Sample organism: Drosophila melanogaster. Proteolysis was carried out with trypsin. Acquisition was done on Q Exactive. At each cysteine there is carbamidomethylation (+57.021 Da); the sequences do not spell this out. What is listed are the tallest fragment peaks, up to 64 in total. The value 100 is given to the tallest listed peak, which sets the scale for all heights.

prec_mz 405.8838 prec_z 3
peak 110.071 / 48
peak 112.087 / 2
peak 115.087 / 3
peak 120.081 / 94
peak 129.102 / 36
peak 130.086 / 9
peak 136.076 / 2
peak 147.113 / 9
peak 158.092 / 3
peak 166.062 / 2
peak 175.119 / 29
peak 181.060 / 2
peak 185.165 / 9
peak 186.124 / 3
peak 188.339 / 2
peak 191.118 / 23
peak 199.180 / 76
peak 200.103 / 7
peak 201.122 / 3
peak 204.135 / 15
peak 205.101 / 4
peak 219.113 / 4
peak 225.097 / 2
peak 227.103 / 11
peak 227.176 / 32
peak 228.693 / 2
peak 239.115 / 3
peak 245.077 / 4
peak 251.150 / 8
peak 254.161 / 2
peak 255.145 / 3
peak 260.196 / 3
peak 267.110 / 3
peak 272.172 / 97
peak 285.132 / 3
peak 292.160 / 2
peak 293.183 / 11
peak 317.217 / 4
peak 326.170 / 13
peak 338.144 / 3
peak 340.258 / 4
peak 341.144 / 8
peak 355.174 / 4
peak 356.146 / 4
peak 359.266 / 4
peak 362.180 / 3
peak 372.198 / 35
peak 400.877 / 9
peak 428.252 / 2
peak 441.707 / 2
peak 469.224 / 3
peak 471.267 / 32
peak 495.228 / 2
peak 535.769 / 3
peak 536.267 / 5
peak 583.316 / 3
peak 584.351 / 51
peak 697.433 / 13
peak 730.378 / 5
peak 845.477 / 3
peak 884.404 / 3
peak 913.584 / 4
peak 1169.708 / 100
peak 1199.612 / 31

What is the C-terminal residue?
K (lysine).

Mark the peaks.
147.113 -> y1 +K | 204.135 -> y2 +G | 317.217 -> y3 +L | 583.316 -> y5 +HE | 292.160 -> y5++ | 730.378 -> y6 +F | 129.102 -> y1-H2O | 130.086 -> y1-NH3 | 186.124 -> y2-H2O | 428.252 -> y4-H2O | 535.769 -> y9-NH3++ | 356.146 -> b3-NH3 | 469.224 -> b4-NH3 | 441.707 -> b7-NH3++ | 110.071 -> imm H | 120.081 -> imm F

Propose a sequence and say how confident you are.
KEDLFHELGK
ID confidence: 0.99